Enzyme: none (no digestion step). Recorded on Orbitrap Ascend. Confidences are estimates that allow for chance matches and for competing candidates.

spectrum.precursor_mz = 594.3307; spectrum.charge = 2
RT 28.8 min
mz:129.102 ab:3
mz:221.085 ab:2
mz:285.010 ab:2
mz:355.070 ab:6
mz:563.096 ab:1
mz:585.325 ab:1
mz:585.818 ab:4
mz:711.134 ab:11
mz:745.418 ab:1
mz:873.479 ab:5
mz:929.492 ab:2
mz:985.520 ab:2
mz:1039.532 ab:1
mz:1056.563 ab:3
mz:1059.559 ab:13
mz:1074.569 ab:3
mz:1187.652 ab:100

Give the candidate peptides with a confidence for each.
KWQERKEAL (99%)

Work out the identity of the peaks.
y6 745.418, y7 873.479, y8 1059.559, b7 985.520, b8 1056.563, b8-NH3 1039.532, prec-H2O^2+ 585.325, prec-NH3^2+ 585.818, prec 1187.652

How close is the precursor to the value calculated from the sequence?
Error in ppm: +0.8 (calculated m/z 594.3302).

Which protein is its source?
Cytoskeleton-associated protein 5 (CKAP5, Q14008), residues 292 to 300.